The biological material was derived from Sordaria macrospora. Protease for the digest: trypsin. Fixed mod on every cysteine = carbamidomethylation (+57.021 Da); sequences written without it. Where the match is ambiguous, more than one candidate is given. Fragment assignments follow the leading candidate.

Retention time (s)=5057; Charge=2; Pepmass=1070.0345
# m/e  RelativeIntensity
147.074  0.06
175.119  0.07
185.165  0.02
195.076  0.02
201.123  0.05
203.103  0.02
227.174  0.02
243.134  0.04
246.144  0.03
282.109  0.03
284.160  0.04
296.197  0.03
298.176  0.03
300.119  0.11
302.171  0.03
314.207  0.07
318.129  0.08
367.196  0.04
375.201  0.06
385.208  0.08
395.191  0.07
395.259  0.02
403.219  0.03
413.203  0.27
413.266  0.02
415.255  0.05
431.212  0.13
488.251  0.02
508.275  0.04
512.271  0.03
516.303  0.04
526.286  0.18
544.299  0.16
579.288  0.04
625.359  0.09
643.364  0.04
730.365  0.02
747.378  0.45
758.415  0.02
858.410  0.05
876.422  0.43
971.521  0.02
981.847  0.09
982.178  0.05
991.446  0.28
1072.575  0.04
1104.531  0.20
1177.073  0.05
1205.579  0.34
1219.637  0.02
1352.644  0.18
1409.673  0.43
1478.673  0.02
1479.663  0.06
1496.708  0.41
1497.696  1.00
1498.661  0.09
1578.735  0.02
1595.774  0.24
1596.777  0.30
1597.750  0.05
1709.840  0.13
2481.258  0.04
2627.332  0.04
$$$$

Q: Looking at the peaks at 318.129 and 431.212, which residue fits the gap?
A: The difference is 113.083, which corresponds to leucine or isoleucine (L/I), residue mass 113.084.

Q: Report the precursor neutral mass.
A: The neutral mass is 2138.054 Da, from (m/z − 1.00728) × 2.

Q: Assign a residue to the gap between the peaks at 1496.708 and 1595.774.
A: Spacing 99.066 -> valine (V), residue mass 99.068.

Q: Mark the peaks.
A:
* 175.119 = y1
* 375.201 = y3
* 579.288 = y5
* 747.378 = y7
* 876.422 = y8
* 991.446 = y9
* 1104.531 = y10
* 1205.579 = y11
* 1352.644 = y12
* 1409.673 = y13
* 1496.708 = y14
* 1595.774 = y15
* 318.129 = b3
* 431.212 = b4
* 544.299 = b5
* 643.364 = b6
* 858.410 = y8-H2O
* 1478.673 = y14-H2O
* 1479.663 = y14-NH3
* 1578.735 = y15-NH3
* 300.119 = b3-H2O
* 413.203 = b4-H2O
* 526.286 = b5-H2O
* 625.359 = b6-H2O
* 203.103 = a2
* 403.219 = a4
* 516.303 = a5
* 201.123 = SL internal
* 227.174 = LL internal
* 284.160 = TSL-H2O internal
* 296.197 = SLL-H2O internal
* 302.171 = TSL internal
* 314.207 = SLL internal
* 415.255 = TSLL internal
* 1596.777 = y15 iso1

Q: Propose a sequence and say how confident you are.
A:
1. ETSLLVSGFTIDEPAGFAER (0.99)

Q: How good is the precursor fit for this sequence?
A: Compared with the calculated m/z (1070.0339), the error amounts to +0.6 ppm.

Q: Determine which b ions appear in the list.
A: b3, b4, b5 and b6.

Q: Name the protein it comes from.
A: Histidine kinase/HSP90-like ATPase domain-containing protein (SMACR_04445, A0A8S8ZWW4), residues 647 to 666.

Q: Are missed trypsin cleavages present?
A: No.